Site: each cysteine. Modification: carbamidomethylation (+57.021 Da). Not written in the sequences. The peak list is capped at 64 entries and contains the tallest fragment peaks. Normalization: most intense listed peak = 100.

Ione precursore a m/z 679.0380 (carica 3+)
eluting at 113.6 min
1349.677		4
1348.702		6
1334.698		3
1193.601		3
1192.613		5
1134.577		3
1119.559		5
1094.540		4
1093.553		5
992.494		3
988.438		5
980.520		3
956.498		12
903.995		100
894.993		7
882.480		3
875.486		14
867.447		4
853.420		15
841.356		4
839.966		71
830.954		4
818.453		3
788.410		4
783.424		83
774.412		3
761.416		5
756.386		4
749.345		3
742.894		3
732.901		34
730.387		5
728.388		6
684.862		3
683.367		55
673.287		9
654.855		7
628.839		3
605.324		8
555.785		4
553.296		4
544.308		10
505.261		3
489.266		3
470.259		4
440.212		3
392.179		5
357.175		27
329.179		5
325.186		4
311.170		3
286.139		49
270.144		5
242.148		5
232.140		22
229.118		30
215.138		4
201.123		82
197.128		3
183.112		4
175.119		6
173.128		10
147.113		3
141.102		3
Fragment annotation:
- y(1), 175.119
- internal-LT-H2O, 197.128
- a(2), 201.123
- internal-LT, 215.138
- b(2), 229.118
- y(2), 232.140
- internal-LGA, 242.148
- b(3), 286.139
- a(4), 329.179
- b(4), 357.175
- b(5), 470.259
- y(8)^2+, 505.261
- b(6)-H2O, 553.296
- y(9)^2+, 555.785
- y(10)^2+, 605.324
- y(11)^2+, 654.855
- y(12)^2+, 683.367
- y(13)^2+, 732.901
- y(14)-H2O^2+, 774.412
- y(14)^2+, 783.424
- y(15)-H2O^2+, 830.954
- y(15)^2+, 839.966
- y(7), 853.420
- y(16)^2+, 875.486
- y(17)-H2O^2+, 894.993
- y(17)^2+, 903.995
- y(8)-NH3, 992.494
- y(10)-NH3, 1192.613
- y(12)-NH3, 1348.702
Sequence: DLGALTVGVVTRPFTFEGR (99%)
Calculated mass: 2034.0898 Da
Matched intensity: 81%
Protein's organism: Bacillus atrophaeus
Measured neutral mass: 2034.092 Da

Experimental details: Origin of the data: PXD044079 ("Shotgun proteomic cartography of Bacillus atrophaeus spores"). The sample analysed here came from Bacillus atrophaeus ATCC 9372. Sample conditions: strain: ATCC 9372; material: spores; extract: SDS-PAGE single band, trypsin digest. Proteins were proteolysed with trypsin. MS instrument: Q Exactive HF.